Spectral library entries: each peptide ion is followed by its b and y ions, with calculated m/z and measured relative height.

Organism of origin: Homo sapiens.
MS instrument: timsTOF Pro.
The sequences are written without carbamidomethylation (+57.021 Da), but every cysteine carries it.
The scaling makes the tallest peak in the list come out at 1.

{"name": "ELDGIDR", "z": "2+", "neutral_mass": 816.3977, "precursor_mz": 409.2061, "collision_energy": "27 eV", "mass": [290.15, 403.23, 460.25, 528.27, 575.28, 688.36], "I": [0.04, 0.32, 0.93, 0.27, 1.00, 0.18], "label": ["y2", "y3", "y4", "b5", "y5", "y6"]}

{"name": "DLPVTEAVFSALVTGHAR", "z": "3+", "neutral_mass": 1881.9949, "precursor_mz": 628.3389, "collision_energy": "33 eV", "mass": [377.22, 440.24, 526.29, 529.79, 541.28, 614.84, 640.35, 726.37, 753.44, 824.47, 911.51, 1058.57, 1157.64, 1228.68], "I": [0.68, 0.47, 0.43, 0.81, 1.00, 0.66, 0.50, 0.22, 0.33, 0.05, 0.27, 0.19, 0.26, 0.31], "label": ["y7 2+", "y4", "b5", "y10 2+", "y5", "y12 2+", "y6", "b7", "y7", "y8", "y9", "y10", "y11", "y12"]}

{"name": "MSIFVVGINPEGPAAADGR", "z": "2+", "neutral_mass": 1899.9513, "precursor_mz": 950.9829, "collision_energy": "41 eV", "mass": [332.16, 418.20, 479.23, 489.24, 578.30, 657.33, 677.37, 714.35, 734.39, 847.47, 940.45, 1054.49, 1058.57, 1167.58, 1224.60, 1244.63, 1323.67, 1569.80], "I": [0.95, 0.91, 0.45, 0.93, 0.82, 0.50, 1.00, 0.42, 0.75, 0.62, 0.66, 0.77, 0.27, 0.16, 0.59, 0.59, 0.63, 0.25], "label": ["b3", "y4", "b4", "y5", "b5", "y7", "b6", "y8", "b7", "b8", "y10", "y11", "b10", "y12", "y13", "b12", "y14", "y16"]}

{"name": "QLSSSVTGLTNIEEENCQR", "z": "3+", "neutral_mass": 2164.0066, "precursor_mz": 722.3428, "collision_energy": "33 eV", "mass": [329.18, 463.21, 577.25, 646.78, 703.36, 706.29, 760.38, 835.34, 873.47, 964.38, 1077.46, 1088.56, 1201.64, 1292.55], "I": [0.69, 0.67, 0.56, 0.83, 0.47, 0.70, 0.73, 0.91, 1.00, 0.94, 0.93, 0.31, 0.65, 0.17], "label": ["b3", "y3", "y4", "y10 2+", "b7", "y5", "b8", "y6", "b9", "y7", "y8", "b11", "b12", "y10"]}

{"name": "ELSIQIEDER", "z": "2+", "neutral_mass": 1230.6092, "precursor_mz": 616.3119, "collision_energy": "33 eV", "mass": [304.16, 330.17, 419.19, 443.25, 548.23, 571.31, 661.32, 684.39, 789.37, 902.46, 989.49], "I": [0.56, 0.35, 0.36, 0.35, 0.74, 0.36, 0.54, 0.25, 1.00, 0.39, 0.72], "label": ["y2", "b3", "y3", "b4", "y4", "b5", "y5", "b6", "y6", "y7", "y8"]}

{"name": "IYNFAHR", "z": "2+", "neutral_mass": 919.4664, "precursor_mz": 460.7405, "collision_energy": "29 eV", "mass": [312.18, 383.21, 391.20, 530.28, 644.33, 746.36], "I": [0.18, 0.59, 0.19, 0.29, 1.00, 0.07], "label": ["y2", "y3", "b3", "y4", "y5", "b6"]}

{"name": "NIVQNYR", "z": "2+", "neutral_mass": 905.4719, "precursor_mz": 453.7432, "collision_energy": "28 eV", "mass": [327.20, 452.23, 580.28, 679.35, 792.44], "I": [0.24, 0.34, 0.44, 1.00, 0.42], "label": ["b3", "y3", "y4", "y5", "y6"]}

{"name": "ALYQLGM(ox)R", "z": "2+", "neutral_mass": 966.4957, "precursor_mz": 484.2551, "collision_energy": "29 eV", "mass": [322.15, 348.19, 379.18, 476.25, 492.26, 620.32, 783.38], "I": [0.87, 1.00, 0.44, 0.54, 0.96, 0.93, 0.80], "label": ["y2", "b3", "y3", "b4", "y4", "y5", "y6"]}